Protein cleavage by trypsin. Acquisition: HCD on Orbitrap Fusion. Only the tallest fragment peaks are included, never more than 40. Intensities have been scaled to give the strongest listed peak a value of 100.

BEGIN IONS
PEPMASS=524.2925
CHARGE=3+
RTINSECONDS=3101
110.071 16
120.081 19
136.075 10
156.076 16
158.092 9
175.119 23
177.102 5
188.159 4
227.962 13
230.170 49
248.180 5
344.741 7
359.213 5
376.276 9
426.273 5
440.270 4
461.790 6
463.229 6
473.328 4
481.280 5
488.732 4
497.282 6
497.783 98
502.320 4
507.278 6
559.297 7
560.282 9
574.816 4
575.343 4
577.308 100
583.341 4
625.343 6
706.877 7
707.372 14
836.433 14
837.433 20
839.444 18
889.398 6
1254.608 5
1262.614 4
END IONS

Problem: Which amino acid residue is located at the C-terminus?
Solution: Arginine, i.e. R.

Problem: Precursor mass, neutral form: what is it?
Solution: 1569.856 Da, found by subtracting 1.00728 from the m/z and multiplying the difference by 3.

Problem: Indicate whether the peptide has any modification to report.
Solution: Yes, a TMT 6/10/11-plex tag on the N-terminus and a TMT 6/10/11-plex tag on K2.

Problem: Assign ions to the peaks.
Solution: [(120.081, "imm(F)"), (136.075, "imm(Y)"), (158.092, "y1-NH3"), (175.119, "y1"), (230.170, "tag ion"), (359.213, "b1"), (440.270, "b3++"), (463.229, "y4-NH3"), (497.783, "b4++"), (559.297, "y5-H2O"), (560.282, "y5-NH3"), (577.308, "y5"), (625.343, "b7++")]

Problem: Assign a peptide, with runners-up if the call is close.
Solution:
- [TMT6plex]-EK[TMT6plex]YDPTGFR [0.99]

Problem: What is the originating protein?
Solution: Protein krasavietz (kra, Q9VNE2), residues 24 to 32.

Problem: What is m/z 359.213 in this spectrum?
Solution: m/z 359.213 represents b1, namely the first residue (E), charge 1+.